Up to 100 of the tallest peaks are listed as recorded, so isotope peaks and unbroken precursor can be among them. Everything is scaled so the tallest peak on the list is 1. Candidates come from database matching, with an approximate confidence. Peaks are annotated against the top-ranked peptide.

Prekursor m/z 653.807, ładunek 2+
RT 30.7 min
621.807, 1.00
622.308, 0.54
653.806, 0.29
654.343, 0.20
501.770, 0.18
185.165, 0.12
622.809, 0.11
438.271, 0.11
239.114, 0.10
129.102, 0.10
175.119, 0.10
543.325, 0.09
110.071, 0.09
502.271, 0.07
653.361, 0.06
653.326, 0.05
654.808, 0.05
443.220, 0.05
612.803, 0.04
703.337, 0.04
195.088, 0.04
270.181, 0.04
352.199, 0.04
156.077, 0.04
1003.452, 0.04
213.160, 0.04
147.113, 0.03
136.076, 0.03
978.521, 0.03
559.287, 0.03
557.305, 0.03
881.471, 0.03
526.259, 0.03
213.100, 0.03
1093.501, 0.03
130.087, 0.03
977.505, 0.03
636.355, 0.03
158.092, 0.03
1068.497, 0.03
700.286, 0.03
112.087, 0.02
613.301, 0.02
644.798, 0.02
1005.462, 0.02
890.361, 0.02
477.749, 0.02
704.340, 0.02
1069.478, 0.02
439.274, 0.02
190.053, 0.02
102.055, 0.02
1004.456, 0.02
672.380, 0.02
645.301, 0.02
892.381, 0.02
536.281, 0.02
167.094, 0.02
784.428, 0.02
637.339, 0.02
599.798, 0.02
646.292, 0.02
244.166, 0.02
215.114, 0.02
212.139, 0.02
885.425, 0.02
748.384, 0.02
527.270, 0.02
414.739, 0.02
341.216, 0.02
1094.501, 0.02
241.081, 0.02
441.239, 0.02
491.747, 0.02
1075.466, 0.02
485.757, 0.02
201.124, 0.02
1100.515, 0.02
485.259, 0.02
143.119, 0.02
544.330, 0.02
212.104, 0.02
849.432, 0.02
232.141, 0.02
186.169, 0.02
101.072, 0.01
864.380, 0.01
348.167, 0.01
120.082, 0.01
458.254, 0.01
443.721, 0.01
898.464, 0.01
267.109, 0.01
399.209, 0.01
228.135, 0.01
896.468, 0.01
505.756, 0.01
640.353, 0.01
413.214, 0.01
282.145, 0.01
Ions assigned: 621.807 = parent-CH4SO²⁺, 622.308 = parent-CH4SO²⁺ iso1, 653.806 = parent²⁺, 501.770 = y9²⁺, 622.809 = parent-CH4SO²⁺ iso2, 175.119 = y1, 543.325 = y5, 502.271 = y9²⁺ iso1, 559.287 = y10²⁺, 158.092 = y1-NH3, 1068.497 = b10-CH4SO, 700.286 = b6-CH4SO, 112.087 = imm R-NH3, 644.798 = parent-H2O²⁺, 190.053 = b1, 102.055 = imm E, 645.301 = parent-H2O²⁺ iso1, 215.114 = y2-NH3, 414.739 = y7²⁺, 241.081 = b2-CH4SO, 1075.466 = b9, 544.330 = y5 iso1, 232.141 = y2, 458.254 = y8²⁺, 898.464 = y8-NH3
Ranked matches: {"[Acetyl]-M[Oxidation]DSSREPTLGR": "99%"}
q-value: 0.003
Species: Homo sapiens
Measured neutral mass: 1305.599 Da

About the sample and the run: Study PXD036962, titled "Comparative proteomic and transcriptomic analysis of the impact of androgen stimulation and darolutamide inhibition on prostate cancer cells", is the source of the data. Organism(s): Homo sapiens. Experimental condition: strain: VCaP; material: prostate cancer cell line. Proteolytic enzyme: trypsin. Measured on Q Exactive Plus (HCD).